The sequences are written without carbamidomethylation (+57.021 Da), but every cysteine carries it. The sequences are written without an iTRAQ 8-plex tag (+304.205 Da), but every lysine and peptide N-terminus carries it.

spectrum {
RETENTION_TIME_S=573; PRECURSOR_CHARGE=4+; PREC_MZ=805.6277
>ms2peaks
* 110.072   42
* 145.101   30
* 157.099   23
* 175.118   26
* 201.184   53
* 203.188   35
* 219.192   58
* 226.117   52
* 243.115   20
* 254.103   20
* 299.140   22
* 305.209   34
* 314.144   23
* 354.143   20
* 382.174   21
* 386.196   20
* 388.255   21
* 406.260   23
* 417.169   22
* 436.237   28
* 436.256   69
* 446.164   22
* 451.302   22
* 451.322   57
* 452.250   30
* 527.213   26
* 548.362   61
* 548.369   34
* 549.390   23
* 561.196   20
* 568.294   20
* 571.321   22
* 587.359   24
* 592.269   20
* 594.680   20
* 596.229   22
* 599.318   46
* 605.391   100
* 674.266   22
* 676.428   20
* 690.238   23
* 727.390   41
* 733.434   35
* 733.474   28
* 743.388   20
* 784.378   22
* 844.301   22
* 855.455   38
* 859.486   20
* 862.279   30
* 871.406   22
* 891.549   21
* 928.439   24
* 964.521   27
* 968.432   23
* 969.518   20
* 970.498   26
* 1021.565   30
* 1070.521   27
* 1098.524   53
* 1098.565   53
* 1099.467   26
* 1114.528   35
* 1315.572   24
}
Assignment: MYQGAGGEPGGSM[Oxidation]DEDGPAAGSGSGAGPK
Conf.: 0.85
Mods: oxidation on M13
Elemental formula: C118[13C]14H207N37[15N]2O50S2
Monoisotopic mass: 3218.4706 Da
Precursor mass error: +3.4 ppm
Matched intensity: 28%
From protein: Heat shock cognate 70 kDa protein (Ahy_B03g068396, A0A445A9Y6)
Organism: Arachis hypogaea
Fragment annotation: 605.391 = y3 | 436.256 = b1 | 451.322 = y1 | 1098.524 = b8 | 599.318 = b2 | 548.369 = y2 | 1021.565 = y9 | 964.521 = y8 | 1070.521 = a8 | 314.144 = int. QGAG | 571.321 = a2 | 561.196 = int. PGGSM[Oxidation]D | 676.428 = y4 | 859.486 = y7-18

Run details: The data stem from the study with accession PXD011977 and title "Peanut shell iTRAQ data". This sample is of Arachis hypogaea origin. Sample details: run type: fraction series; material: shell; extract: high-pH reversed-phase peptide fraction; itraq channels: mixed treatment conditions. Enzymatic digestion was performed using trypsin. Instrument = TripleTOF 5600.